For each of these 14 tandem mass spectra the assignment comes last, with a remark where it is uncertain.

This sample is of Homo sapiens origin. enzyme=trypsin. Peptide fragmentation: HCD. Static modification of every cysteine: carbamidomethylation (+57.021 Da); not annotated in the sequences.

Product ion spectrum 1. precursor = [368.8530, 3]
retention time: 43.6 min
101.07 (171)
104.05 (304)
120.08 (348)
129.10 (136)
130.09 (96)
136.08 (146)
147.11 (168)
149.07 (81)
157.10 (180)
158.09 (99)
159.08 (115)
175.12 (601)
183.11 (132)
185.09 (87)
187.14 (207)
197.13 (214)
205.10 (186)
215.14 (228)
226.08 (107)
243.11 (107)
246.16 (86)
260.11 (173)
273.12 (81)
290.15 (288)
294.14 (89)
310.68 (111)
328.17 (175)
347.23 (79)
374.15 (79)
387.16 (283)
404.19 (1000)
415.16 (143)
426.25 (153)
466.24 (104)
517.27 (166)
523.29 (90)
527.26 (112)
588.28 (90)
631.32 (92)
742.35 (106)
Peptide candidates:
* ITMQNLNDR | 0.50
* LTMQNLNDR | 0.50
These differ only by I and L, which have the same mass.
Peak assignments (first sequence):
101.07 (171) immonium Q
104.05 (304) immonium M
120.08 (348) none
129.10 (136) none
130.09 (96) none
136.08 (146) none
147.11 (168) none
149.07 (81) none
157.10 (180) none
158.09 (99) y1-NH3
159.08 (115) none
175.12 (601) y1
183.11 (132) none
185.09 (87) none
187.14 (207) a2
197.13 (214) b2-H2O
205.10 (186) none
215.14 (228) b2
226.08 (107) none
243.11 (107) int. QN
246.16 (86) none
260.11 (173) int. MQ
273.12 (81) y2-NH3
290.15 (288) y2
294.14 (89) none
310.68 (111) none
328.17 (175) b3-H2O
347.23 (79) none
374.15 (79) int. MQN
387.16 (283) y3-NH3
404.19 (1000) y3
415.16 (143) none
426.25 (153) none
466.24 (104) none
517.27 (166) y4
523.29 (90) none
527.26 (112) none
588.28 (90) b5
631.32 (92) y5
742.35 (106) y6-NH3

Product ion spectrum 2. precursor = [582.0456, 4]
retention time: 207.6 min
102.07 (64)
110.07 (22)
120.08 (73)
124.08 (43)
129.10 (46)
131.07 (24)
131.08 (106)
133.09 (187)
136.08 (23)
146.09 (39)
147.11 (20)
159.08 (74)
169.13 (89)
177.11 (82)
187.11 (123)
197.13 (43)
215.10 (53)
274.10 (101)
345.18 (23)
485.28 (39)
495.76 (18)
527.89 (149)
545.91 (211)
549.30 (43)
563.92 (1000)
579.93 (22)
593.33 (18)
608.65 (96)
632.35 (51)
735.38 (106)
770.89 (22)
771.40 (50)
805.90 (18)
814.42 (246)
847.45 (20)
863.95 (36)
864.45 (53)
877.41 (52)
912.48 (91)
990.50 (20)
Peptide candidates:
* SADVEPVSASAAHILGEVCREK | 0.90
Peak assignments:
102.07 (64) none
110.07 (22) immonium H
120.08 (73) none
124.08 (43) none
129.10 (46) y1-H2O
131.07 (24) none
131.08 (106) a2
133.09 (187) none
136.08 (23) none
146.09 (39) none
147.11 (20) y1
159.08 (74) b2
169.13 (89) none
177.11 (82) none
187.11 (123) none
197.13 (43) none
215.10 (53) none
274.10 (101) b3
345.18 (23) int. VSAS
485.28 (39) none
495.76 (18) y8++
527.89 (149) none
545.91 (211) none
549.30 (43) none
563.92 (1000) none
579.93 (22) none
593.33 (18) none
608.65 (96) y17+++
632.35 (51) none
735.38 (106) y13++
770.89 (22) y14++
771.40 (50) none
805.90 (18) y15-NH3++
814.42 (246) y15++
847.45 (20) none
863.95 (36) y16++
864.45 (53) y16++ iso1
877.41 (52) y7
912.48 (91) y17++
990.50 (20) y8

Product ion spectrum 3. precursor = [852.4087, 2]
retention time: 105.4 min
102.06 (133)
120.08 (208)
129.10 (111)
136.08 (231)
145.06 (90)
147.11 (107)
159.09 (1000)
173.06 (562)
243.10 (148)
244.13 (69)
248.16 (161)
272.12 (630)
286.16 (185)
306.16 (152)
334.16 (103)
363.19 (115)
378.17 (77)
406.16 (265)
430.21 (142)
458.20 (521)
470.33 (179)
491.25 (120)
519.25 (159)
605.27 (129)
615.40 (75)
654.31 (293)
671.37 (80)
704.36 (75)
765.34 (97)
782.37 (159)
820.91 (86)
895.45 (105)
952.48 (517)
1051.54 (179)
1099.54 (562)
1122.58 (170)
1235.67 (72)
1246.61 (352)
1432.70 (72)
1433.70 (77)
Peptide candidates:
* [Carbamyl]-EVWFFGLQYQDTK | 0.99
Peak assignments:
102.06 (133) immonium E
120.08 (208) immonium F
129.10 (111) y1-H2O
136.08 (231) immonium Y
145.06 (90) a1
147.11 (107) y1
159.09 (1000) immonium W
173.06 (562) b1
243.10 (148) none
244.13 (69) a2
248.16 (161) y2
272.12 (630) b2
286.16 (185) int. VW
306.16 (152) int. WF-CO
334.16 (103) int. WF
363.19 (115) y3
378.17 (77) none
406.16 (265) none
430.21 (142) a3
458.20 (521) b3
470.33 (179) none
491.25 (120) y4
519.25 (159) none
605.27 (129) b4
615.40 (75) none
654.31 (293) y5
671.37 (80) none
704.36 (75) none
765.34 (97) y6-NH3
782.37 (159) y6
820.91 (86) none
895.45 (105) y7
952.48 (517) y8
1051.54 (179) none
1099.54 (562) y9
1122.58 (170) none
1235.67 (72) none
1246.61 (352) y10
1432.70 (72) y11
1433.70 (77) y11 iso1

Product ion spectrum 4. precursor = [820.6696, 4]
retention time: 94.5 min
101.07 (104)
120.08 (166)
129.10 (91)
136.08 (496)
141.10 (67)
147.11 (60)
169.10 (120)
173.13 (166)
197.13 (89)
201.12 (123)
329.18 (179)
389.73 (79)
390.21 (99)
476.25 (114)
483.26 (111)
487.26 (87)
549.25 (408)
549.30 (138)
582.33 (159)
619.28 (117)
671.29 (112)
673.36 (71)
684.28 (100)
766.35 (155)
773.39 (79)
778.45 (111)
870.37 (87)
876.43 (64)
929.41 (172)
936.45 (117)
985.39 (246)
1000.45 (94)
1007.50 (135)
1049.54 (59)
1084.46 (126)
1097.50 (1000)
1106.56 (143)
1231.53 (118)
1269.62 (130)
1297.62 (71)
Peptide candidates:
* M[Oxidation]KETAEAYLGQPVKHAVITVPAYFNDSQR | 0.90
Peak assignments:
101.07 (104) immonium Q
120.08 (166) immonium F
129.10 (91) none
136.08 (496) immonium Y
141.10 (67) int. PA-CO
147.11 (60) none
169.10 (120) int. PA
173.13 (166) int. TV-CO
197.13 (89) int. PV
201.12 (123) int. TV
329.18 (179) none
389.73 (79) none
390.21 (99) y3
476.25 (114) none
483.26 (111) none
487.26 (87) none
549.25 (408) y9++
549.30 (138) none
582.33 (159) none
619.28 (117) y5
671.29 (112) none
673.36 (71) none
684.28 (100) none
766.35 (155) y6
773.39 (79) b14-NH3++
778.45 (111) none
870.37 (87) none
876.43 (64) none
929.41 (172) y7
936.45 (117) none
985.39 (246) none
1000.45 (94) y8
1007.50 (135) none
1049.54 (59) none
1084.46 (126) none
1097.50 (1000) y9
1106.56 (143) none
1231.53 (118) none
1269.62 (130) none
1297.62 (71) y11

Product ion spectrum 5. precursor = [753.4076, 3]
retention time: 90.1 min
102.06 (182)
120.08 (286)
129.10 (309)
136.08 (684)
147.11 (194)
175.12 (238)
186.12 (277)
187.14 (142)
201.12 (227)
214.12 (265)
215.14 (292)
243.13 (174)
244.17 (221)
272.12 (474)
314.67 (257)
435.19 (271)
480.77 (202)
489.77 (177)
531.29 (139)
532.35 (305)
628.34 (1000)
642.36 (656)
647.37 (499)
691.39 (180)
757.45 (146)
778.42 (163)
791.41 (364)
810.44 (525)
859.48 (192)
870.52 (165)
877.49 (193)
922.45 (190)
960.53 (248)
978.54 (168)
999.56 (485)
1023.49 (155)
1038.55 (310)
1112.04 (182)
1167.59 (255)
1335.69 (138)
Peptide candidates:
* NVVHQLSVTLEDLYN[Deamidated]GVTKK | 0.99
Peak assignments:
102.06 (182) immonium E
120.08 (286) none
129.10 (309) y1-H2O
136.08 (684) immonium Y
147.11 (194) y1
175.12 (238) none
186.12 (277) a2
187.14 (142) int. TL-CO
201.12 (227) int. LS
214.12 (265) b2
215.14 (292) int. TL
243.13 (174) int. LE
244.17 (221) none
272.12 (474) int. N[Deamidated]GV
314.67 (257) none
435.19 (271) int. YN[Deamidated]GV
480.77 (202) b9-H2O++
489.77 (177) b9++
531.29 (139) none
532.35 (305) y5
628.34 (1000) none
642.36 (656) none
647.37 (499) y6
691.39 (180) b6
757.45 (146) none
778.42 (163) b7
791.41 (364) none
810.44 (525) y7
859.48 (192) b8-H2O
870.52 (165) none
877.49 (193) b8
922.45 (190) none
960.53 (248) b9-H2O
978.54 (168) b9
999.56 (485) none
1023.49 (155) none
1038.55 (310) y9
1112.04 (182) none
1167.59 (255) y10
1335.69 (138) b12

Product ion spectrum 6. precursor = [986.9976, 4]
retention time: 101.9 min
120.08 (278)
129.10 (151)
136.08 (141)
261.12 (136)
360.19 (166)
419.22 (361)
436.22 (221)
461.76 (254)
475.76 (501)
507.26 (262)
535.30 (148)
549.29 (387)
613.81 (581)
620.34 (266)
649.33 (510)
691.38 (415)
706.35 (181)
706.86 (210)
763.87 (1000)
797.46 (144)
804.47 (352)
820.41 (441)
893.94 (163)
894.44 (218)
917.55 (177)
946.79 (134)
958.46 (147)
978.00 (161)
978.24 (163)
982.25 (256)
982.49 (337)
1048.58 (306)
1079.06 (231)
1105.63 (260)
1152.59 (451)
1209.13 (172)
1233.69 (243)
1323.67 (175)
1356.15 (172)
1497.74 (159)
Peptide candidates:
* [Acetyl]-YGVKPHDIFEANDLFENTNHTQVQSTLLALASMAK | 0.90
Peak assignments:
120.08 (278) immonium F
129.10 (151) y1-H2O
136.08 (141) immonium Y
261.12 (136) none
360.19 (166) none
419.22 (361) none
436.22 (221) y4
461.76 (254) none
475.76 (501) none
507.26 (262) y5
535.30 (148) none
549.29 (387) none
613.81 (581) none
620.34 (266) y6
649.33 (510) none
691.38 (415) y7
706.35 (181) none
706.86 (210) none
763.87 (1000) none
797.46 (144) none
804.47 (352) y8
820.41 (441) none
893.94 (163) none
894.44 (218) none
917.55 (177) y9
946.79 (134) none
958.46 (147) none
978.00 (161) none
978.24 (163) none
982.25 (256) none
982.49 (337) prec-H2O++++
1048.58 (306) none
1079.06 (231) y20++
1105.63 (260) y11
1152.59 (451) y21++
1209.13 (172) y22++
1233.69 (243) y12
1323.67 (175) y24++
1356.15 (172) none
1497.74 (159) none

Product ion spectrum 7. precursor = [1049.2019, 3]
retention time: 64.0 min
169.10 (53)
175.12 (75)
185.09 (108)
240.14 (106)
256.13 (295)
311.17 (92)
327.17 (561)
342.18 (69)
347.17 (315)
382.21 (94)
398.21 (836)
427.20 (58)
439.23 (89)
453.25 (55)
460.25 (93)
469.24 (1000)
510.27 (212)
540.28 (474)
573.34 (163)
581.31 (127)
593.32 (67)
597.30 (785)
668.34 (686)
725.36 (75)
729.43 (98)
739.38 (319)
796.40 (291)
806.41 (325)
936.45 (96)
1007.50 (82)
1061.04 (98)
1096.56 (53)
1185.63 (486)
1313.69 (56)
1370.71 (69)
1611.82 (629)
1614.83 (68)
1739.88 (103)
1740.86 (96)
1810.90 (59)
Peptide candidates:
* [Acetyl]-AAAAAAAGAAGSAAPAAAAGAPGSGGAPSGSQGVLIGDR | 0.99
Peak assignments:
169.10 (53) int. AP
175.12 (75) y1
185.09 (108) b2
240.14 (106) int. AAP
256.13 (295) b3
311.17 (92) int. AAPA
327.17 (561) b4
342.18 (69) none
347.17 (315) y3
382.21 (94) int. PAAAA
398.21 (836) b5
427.20 (58) int. PGSGGA
439.23 (89) int. PAAAAG
453.25 (55) none
460.25 (93) y4
469.24 (1000) b6
510.27 (212) none
540.28 (474) b7
573.34 (163) y5
581.31 (127) none
593.32 (67) y12++
597.30 (785) b8
668.34 (686) b9
725.36 (75) none
729.43 (98) y7
739.38 (319) b10
796.40 (291) b11
806.41 (325) y18++
936.45 (96) b13-H2O
1007.50 (82) b14-H2O
1061.04 (98) y25++
1096.56 (53) y26++
1185.63 (486) y12
1313.69 (56) y14
1370.71 (69) y15
1611.82 (629) y18
1614.83 (68) none
1739.88 (103) y20
1740.86 (96) none
1810.90 (59) y21

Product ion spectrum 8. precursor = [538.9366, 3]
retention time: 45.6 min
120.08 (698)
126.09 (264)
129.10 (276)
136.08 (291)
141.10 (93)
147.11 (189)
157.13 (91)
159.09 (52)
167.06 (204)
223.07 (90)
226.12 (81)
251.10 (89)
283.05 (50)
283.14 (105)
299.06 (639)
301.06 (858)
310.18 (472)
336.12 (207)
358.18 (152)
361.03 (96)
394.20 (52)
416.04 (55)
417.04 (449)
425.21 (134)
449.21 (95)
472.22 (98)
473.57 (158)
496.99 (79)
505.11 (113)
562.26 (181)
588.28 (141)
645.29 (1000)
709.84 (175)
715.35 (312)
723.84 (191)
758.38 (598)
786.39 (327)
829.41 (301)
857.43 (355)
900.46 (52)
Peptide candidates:
* [Acetyl]-DKWDKAALGYDYK | 0.98
Peak assignments:
120.08 (698) none
126.09 (264) none
129.10 (276) y1-H2O
136.08 (291) immonium Y
141.10 (93) none
147.11 (189) y1
157.13 (91) none
159.09 (52) immonium W
167.06 (204) none
223.07 (90) none
226.12 (81) none
251.10 (89) none
283.05 (50) none
283.14 (105) none
299.06 (639) none
301.06 (858) none
310.18 (472) y2
336.12 (207) int. GYD
358.18 (152) b5++
361.03 (96) none
394.20 (52) none
416.04 (55) none
417.04 (449) none
425.21 (134) y3
449.21 (95) int. LGYD
472.22 (98) b3
473.57 (158) none
496.99 (79) none
505.11 (113) none
562.26 (181) none
588.28 (141) y4
645.29 (1000) y5
709.84 (175) none
715.35 (312) b5
723.84 (191) none
758.38 (598) y6
786.39 (327) b6
829.41 (301) y7
857.43 (355) b7
900.46 (52) y8

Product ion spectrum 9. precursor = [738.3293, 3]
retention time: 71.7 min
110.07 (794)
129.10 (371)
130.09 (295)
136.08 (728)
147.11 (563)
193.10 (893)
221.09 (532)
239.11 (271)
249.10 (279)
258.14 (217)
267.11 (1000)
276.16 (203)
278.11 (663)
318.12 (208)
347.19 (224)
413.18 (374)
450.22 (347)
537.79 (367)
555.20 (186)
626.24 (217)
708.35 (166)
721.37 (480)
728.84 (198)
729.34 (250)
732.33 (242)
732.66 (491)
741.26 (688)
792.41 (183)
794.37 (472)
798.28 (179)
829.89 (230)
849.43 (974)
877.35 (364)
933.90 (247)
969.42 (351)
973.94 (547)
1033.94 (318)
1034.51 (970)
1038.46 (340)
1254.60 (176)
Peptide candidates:
* HECQAN[Deamidated]GPEDLNRACIAEK | 0.99
Peak assignments:
110.07 (794) immonium H
129.10 (371) y1-H2O
130.09 (295) y1-NH3
136.08 (728) none
147.11 (563) y1
193.10 (893) none
221.09 (532) none
239.11 (271) a2
249.10 (279) b2-H2O
258.14 (217) y2-H2O
267.11 (1000) b2
276.16 (203) y2
278.11 (663) none
318.12 (208) none
347.19 (224) y3
413.18 (374) none
450.22 (347) none
537.79 (367) y9++
555.20 (186) b4
626.24 (217) b5
708.35 (166) y12++
721.37 (480) none
728.84 (198) none
729.34 (250) none
732.33 (242) prec-H2O+++
732.66 (491) prec-NH3+++
741.26 (688) b6
792.41 (183) none
794.37 (472) y14++
798.28 (179) b7
829.89 (230) y15++
849.43 (974) none
877.35 (364) b15++
933.90 (247) b16++
969.42 (351) b17++
973.94 (547) y17++
1033.94 (318) b18++
1034.51 (970) none
1038.46 (340) y18++
1254.60 (176) none

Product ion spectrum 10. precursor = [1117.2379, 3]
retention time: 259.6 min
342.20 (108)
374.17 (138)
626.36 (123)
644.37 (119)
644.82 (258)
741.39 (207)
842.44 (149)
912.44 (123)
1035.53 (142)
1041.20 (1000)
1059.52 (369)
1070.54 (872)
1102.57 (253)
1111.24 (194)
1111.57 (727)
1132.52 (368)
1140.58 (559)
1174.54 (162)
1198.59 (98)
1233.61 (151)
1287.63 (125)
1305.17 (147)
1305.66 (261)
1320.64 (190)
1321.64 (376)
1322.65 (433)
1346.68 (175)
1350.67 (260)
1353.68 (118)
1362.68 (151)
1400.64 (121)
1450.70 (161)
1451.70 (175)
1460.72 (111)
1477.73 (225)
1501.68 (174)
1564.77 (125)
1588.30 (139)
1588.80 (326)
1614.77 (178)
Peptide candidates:
* LDLAGRDLTDYLMKILTERGYSFTTTAER | 0.90
Peak assignments:
342.20 (108) b3
374.17 (138) none
626.36 (123) b6
644.37 (119) none
644.82 (258) y11++
741.39 (207) b7
842.44 (149) none
912.44 (123) y8
1035.53 (142) none
1041.20 (1000) y27+++
1059.52 (369) none
1070.54 (872) b10
1102.57 (253) none
1111.24 (194) prec-H2O+++
1111.57 (727) prec-NH3+++
1132.52 (368) y10
1140.58 (559) y19++
1174.54 (162) none
1198.59 (98) none
1233.61 (151) b11
1287.63 (125) none
1305.17 (147) y22++
1305.66 (261) none
1320.64 (190) none
1321.64 (376) none
1322.65 (433) none
1346.68 (175) b12
1350.67 (260) none
1353.68 (118) y23-H2O++
1362.68 (151) y23++
1400.64 (121) y12-NH3
1450.70 (161) none
1451.70 (175) none
1460.72 (111) none
1477.73 (225) b13
1501.68 (174) y13-NH3
1564.77 (125) none
1588.30 (139) b28++
1588.80 (326) b14-NH3
1614.77 (178) y14-NH3

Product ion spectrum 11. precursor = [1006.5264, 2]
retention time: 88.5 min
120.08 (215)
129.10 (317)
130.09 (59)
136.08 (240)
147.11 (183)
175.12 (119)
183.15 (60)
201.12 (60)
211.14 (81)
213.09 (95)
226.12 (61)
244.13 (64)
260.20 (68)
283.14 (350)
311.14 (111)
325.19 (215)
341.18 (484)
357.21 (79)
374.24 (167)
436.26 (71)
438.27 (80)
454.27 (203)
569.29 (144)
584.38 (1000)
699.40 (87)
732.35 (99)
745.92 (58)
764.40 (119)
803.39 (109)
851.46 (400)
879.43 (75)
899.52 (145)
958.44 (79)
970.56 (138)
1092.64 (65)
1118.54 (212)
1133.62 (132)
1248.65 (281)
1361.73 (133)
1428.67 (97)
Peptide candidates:
* FYPDKIDYASLDPLNIK | 0.99
Peak assignments:
120.08 (215) immonium F
129.10 (317) y1-H2O
130.09 (59) y1-NH3
136.08 (240) immonium Y
147.11 (183) y1
175.12 (119) none
183.15 (60) int. PL-CO
201.12 (60) int. SL
211.14 (81) int. PL
213.09 (95) int. PD
226.12 (61) none
244.13 (64) int. DK
260.20 (68) y2
283.14 (350) a2
311.14 (111) b2
325.19 (215) int. PLN
341.18 (484) int. PDK
357.21 (79) y3-NH3
374.24 (167) y3
436.26 (71) none
438.27 (80) int. PLNI
454.27 (203) int. PDKI
569.29 (144) int. PDKID
584.38 (1000) y5
699.40 (87) y6
732.35 (99) int. PDKIDY
745.92 (58) none
764.40 (119) b6
803.39 (109) none
851.46 (400) y15++
879.43 (75) b7
899.52 (145) y8
958.44 (79) none
970.56 (138) y9
1092.64 (65) none
1118.54 (212) none
1133.62 (132) y10
1248.65 (281) y11
1361.73 (133) y12
1428.67 (97) b12

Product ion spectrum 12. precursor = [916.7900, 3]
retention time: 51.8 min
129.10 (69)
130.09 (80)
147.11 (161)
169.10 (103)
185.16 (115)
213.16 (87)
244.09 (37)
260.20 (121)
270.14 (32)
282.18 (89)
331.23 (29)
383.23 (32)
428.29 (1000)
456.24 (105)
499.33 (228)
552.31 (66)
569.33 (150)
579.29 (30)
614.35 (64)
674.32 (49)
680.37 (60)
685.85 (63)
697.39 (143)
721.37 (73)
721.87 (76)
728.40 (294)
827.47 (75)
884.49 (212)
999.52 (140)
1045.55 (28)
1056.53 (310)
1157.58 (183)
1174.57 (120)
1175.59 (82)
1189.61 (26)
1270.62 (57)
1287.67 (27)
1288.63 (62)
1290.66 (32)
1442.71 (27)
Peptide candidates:
* IVENLQSFNEITAMTGDGVNDAPALK as its M+1 isotope | 0.90
Peak assignments:
129.10 (69) y1-H2O
130.09 (80) y1-NH3
147.11 (161) y1
169.10 (103) int. AP
185.16 (115) a2
213.16 (87) b2
244.09 (37) int. EN
260.20 (121) y2
270.14 (32) none
282.18 (89) int. PAL
331.23 (29) y3
383.23 (32) none
428.29 (1000) y4
456.24 (105) b4
499.33 (228) y5
552.31 (66) b5-NH3
569.33 (150) b5
579.29 (30) y12++
614.35 (64) y6
674.32 (49) none
680.37 (60) b6-NH3
685.85 (63) none
697.39 (143) b6
721.37 (73) none
721.87 (76) none
728.40 (294) y7
827.47 (75) y8
884.49 (212) y9
999.52 (140) y10
1045.55 (28) b9
1056.53 (310) y11
1157.58 (183) y12
1174.57 (120) b10
1175.59 (82) none
1189.61 (26) none
1270.62 (57) b11-NH3
1287.67 (27) b11
1288.63 (62) y13
1290.66 (32) none
1442.71 (27) b13-NH3

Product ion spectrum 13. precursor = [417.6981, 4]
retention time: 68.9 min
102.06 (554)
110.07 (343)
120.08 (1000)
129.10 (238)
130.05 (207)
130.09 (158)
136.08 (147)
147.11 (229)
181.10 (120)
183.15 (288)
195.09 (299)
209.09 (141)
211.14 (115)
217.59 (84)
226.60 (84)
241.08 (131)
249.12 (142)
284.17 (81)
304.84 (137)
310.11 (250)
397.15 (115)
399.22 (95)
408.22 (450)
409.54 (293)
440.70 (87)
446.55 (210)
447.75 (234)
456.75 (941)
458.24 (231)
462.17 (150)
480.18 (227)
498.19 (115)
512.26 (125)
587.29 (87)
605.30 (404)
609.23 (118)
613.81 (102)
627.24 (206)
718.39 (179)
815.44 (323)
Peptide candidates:
* GHDSTEEPPLFSSHK | 0.99
Peak assignments:
102.06 (554) immonium E
110.07 (343) immonium H
120.08 (1000) immonium F
129.10 (238) y1-H2O
130.05 (207) none
130.09 (158) y1-NH3
136.08 (147) none
147.11 (229) y1
181.10 (120) none
183.15 (288) int. PL-CO
195.09 (299) b2
209.09 (141) none
211.14 (115) int. PL
217.59 (84) none
226.60 (84) none
241.08 (131) none
249.12 (142) none
284.17 (81) y2
304.84 (137) y8+++
310.11 (250) b3
397.15 (115) b4
399.22 (95) y7-H2O++
408.22 (450) y7++
409.54 (293) none
440.70 (87) none
446.55 (210) none
447.75 (234) y8-H2O++
456.75 (941) y8++
458.24 (231) y4
462.17 (150) none
480.18 (227) b5-H2O
498.19 (115) b5
512.26 (125) y9-H2O++
587.29 (87) y5-H2O
605.30 (404) y5
609.23 (118) b6-H2O
613.81 (102) none
627.24 (206) b6
718.39 (179) y6
815.44 (323) y7

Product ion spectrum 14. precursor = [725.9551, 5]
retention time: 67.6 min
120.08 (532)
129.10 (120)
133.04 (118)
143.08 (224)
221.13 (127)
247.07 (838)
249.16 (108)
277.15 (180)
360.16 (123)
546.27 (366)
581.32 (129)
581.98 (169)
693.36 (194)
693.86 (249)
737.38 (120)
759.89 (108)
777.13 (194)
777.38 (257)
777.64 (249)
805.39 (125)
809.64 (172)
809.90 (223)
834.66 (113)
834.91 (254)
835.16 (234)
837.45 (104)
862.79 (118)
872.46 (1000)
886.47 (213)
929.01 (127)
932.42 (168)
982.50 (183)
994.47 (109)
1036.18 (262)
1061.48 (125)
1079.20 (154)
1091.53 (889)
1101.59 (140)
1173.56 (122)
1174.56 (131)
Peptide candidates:
* AAFTECCQAADKAACLLPKLDELRDEGKASSAK as its M+1 isotope | 0.90
Peak assignments:
120.08 (532) immonium F
129.10 (120) y1-H2O
133.04 (118) immonium C(cam)
143.08 (224) b2
221.13 (127) none
247.07 (838) none
249.16 (108) none
277.15 (180) none
360.16 (123) none
546.27 (366) none
581.32 (129) y11++
581.98 (169) y16+++
693.36 (194) none
693.86 (249) none
737.38 (120) none
759.89 (108) y14++
777.13 (194) none
777.38 (257) none
777.64 (249) none
805.39 (125) none
809.64 (172) none
809.90 (223) none
834.66 (113) none
834.91 (254) none
835.16 (234) none
837.45 (104) none
862.79 (118) y24+++
872.46 (1000) y16++
886.47 (213) y25+++
929.01 (127) y17++
932.42 (168) b17-H2O++
982.50 (183) y27+++
994.47 (109) none
1036.18 (262) none
1061.48 (125) none
1079.20 (154) none
1091.53 (889) none
1101.59 (140) none
1173.56 (122) none
1174.56 (131) none